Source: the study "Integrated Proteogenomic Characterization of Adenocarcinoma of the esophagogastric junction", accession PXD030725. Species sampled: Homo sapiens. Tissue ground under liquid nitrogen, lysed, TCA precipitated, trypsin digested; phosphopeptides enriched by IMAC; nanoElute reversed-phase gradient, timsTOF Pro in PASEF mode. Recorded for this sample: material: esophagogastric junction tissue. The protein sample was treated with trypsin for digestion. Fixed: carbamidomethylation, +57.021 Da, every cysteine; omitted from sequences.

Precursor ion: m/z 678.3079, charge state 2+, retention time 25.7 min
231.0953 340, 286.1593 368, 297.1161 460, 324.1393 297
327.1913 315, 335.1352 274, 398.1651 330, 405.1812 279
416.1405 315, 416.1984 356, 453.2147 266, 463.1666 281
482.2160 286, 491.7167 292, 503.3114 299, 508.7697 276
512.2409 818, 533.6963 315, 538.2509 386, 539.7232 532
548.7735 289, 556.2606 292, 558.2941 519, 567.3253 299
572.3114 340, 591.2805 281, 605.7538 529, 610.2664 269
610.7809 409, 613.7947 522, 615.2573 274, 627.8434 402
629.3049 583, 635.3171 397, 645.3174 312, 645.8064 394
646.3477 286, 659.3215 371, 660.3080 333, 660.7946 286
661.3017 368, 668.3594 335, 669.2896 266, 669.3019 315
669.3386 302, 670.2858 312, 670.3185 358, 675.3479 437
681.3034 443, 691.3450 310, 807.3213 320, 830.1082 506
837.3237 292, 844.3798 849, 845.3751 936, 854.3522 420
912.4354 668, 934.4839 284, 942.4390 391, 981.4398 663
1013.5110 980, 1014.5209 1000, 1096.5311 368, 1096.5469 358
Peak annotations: 610.27 (y5), 681.30 (y6 +A), 844.38 (y7 +Y), 981.44 (y8 +H), 591.28 (y10 2+ +SL), 512.24 (b5), 669.30 (precursor-H2O 2+)
Top hit: SSSLHYAACFGR
Match probability: 80%
Could also be: n/a
Measured neutral mass: 1354.601 Da